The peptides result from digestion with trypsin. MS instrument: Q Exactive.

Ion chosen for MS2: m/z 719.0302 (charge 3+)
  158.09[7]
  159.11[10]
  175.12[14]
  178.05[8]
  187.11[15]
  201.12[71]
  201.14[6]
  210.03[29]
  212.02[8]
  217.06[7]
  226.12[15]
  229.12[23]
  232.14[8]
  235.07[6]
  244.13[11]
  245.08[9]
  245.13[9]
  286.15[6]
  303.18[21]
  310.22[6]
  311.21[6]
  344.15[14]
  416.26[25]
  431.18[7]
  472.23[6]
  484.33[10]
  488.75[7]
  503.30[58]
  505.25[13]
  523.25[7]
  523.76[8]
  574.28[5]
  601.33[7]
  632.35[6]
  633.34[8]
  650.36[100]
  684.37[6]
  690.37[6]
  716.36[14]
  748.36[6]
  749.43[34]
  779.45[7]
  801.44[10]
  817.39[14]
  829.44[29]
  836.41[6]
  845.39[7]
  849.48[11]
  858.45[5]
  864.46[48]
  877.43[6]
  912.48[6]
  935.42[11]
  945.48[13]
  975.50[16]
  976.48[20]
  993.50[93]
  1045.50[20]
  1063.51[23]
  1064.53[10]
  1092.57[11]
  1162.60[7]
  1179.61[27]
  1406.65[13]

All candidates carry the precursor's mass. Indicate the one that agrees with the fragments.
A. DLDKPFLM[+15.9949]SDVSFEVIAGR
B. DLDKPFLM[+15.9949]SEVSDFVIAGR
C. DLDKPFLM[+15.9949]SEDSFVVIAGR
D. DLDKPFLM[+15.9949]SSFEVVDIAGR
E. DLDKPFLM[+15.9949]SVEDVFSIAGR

(E)

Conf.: 99%
Marked peaks: 158.09 y1-NH3 | 159.11 int(SV-CO) | 175.12 y1 | 187.11 int(SV) | 201.12 a2 | 217.06 int(M[+15.9949]S-H2O) | 229.12 b2 | 232.14 y2 | 235.07 int(M[+15.9949]S) | 244.13 int(DK) | 245.08 int(ED) | 245.13 int(PF) | 286.15 y3-NH3 | 303.18 y3 | 344.15 b3 | 416.26 y4 | 431.18 int(SVED) | 488.75 b8++ | 503.30 y5 | 505.25 int(PFLM[+15.9949]) | 523.25 b9-H2O++ | 523.76 b9-H2O++ iso1 | 632.35 y6-H2O | 633.34 y6-NH3 | 650.36 y6 | 716.36 b6 | 749.43 y7 | 829.44 b7 | 864.46 y8 | 912.48 b8-CH4SO | 975.50 y9-H2O | 976.48 b8 | 993.50 y9 | 1045.50 b9-H2O | 1063.51 b9 | 1092.57 y10 | 1162.60 b10 | 1179.61 y11 | 1406.65 b12